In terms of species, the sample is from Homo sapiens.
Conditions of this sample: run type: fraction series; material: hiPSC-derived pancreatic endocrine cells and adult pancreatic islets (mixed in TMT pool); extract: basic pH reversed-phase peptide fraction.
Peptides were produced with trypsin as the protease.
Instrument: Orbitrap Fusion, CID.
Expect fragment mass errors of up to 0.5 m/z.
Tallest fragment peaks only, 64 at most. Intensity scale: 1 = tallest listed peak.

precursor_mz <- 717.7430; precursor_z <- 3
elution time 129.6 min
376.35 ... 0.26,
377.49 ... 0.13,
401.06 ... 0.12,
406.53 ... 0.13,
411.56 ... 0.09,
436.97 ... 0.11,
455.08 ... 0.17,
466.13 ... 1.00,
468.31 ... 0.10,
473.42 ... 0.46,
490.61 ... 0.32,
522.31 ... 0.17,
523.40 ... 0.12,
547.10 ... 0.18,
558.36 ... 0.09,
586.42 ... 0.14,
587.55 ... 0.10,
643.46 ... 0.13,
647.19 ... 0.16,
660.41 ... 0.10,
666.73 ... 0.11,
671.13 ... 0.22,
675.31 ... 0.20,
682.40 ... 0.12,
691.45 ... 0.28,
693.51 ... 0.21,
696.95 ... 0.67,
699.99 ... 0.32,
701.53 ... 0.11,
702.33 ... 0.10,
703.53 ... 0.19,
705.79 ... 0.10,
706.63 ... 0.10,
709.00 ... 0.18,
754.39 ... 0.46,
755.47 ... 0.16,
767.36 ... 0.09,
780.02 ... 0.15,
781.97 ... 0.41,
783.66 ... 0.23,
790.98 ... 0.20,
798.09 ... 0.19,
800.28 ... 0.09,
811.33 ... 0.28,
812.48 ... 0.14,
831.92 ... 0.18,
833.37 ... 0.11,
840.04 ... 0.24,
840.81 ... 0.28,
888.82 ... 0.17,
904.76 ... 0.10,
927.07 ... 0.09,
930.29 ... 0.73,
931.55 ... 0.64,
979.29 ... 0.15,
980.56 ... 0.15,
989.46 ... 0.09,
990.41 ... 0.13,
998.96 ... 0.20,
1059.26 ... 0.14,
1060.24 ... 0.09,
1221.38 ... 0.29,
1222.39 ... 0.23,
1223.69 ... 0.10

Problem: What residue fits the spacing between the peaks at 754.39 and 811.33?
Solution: Here the gap is 56.94, a match for glycine (G) with its residue mass of 57.02.

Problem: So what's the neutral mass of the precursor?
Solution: Taking the proton mass 1.00728 off the m/z and then multiplying by 3 gives 2150.207 Da.

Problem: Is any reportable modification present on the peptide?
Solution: Yes, this peptide carries a TMT 6/10/11-plex tag on the N-terminus.

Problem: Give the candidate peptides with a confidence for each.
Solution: (+229.16)-EAAGPVGPALEPPTLPLHR
Certainty: very high, 99%

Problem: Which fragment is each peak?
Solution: 490.61 [b9^2+]; 522.31 [y4]; 671.13 [y12^2+]; 754.39 [b6]; 755.47 [b6 M+1]; 811.33 [b7]; 812.48 [b7 M+1]; 833.37 [y7]; 930.29 [y8]; 979.29 [b9]; 1059.26 [y9]; 1060.24 [y9 M+1]; 1221.38 [b11]; 1222.39 [b11 M+1]